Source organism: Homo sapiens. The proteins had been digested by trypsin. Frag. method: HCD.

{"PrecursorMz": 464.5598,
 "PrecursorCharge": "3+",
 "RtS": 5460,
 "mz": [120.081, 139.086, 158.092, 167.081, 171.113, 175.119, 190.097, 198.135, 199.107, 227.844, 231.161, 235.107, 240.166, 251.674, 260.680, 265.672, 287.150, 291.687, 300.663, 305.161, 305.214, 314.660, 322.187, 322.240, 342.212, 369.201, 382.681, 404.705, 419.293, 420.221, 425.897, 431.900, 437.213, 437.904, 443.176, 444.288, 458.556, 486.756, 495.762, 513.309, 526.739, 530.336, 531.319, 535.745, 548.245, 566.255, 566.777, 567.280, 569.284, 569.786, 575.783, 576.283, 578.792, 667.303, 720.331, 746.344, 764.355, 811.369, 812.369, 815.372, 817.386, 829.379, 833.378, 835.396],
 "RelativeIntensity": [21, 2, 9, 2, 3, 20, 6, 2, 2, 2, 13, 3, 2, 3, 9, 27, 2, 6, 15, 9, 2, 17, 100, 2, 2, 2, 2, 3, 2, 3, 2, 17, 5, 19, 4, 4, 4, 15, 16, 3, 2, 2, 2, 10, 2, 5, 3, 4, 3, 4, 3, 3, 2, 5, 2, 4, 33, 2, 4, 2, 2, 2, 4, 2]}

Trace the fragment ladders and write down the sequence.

Precursor at m/z 464.5598 and 3+, hence neutral mass 1390.658 Da.

y series, read from the C-terminus, beginning at water plus a proton (19.018):
y1 175.119: +156.101 = R
y2 322.187: +147.068 = F
y3 437.213: +115.026 = D
y4 566.255: +129.042 = E
y5 667.303: +101.048 = T
y6 764.355: +97.052 = P
Subtracting the last y ion from MH+: 627.31 = a mass that would fit C(+57.02) + Y, after taking off the terminal +304.21

What the steps support is (627.31 Da)PTEDFR; they leave the rest open.

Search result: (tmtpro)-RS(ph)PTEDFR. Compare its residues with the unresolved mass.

Gap 627.31 -> (tmtpro)-RS(ph) (627.307)
The whole peptide comes to 1390.657 Da, against 1390.658 measured.

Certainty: 0.99
Peak labels:
immonium F: 120.081
y(1)-NH3+: 158.092
int(PT-CO): 171.113
y(1)+: 175.119
int(PT): 199.107
b(1)++: 231.161
b(2)-H3PO4++: 265.672
y(2)-NH3+: 305.161
cleaved tag: 305.214
b(2)++: 314.660
y(2)+: 322.187
y(6)++: 382.681
b(4)-H2O++: 404.705
precursor-H3PO4+++: 431.900
y(3)+: 437.213
int(PTED): 443.176
precursor-H2O+++: 458.556
b(6)-H3PO4++: 486.756
b(6)-H2O++: 526.739
b(2)-H3PO4+: 530.336
b(6)++: 535.745
y(4)-H2O+: 548.245
y(4)+: 566.255
y(5)+: 667.303
y(6)-H2O+: 746.344
y(6)+: 764.355
y(7)-H3PO4+: 833.378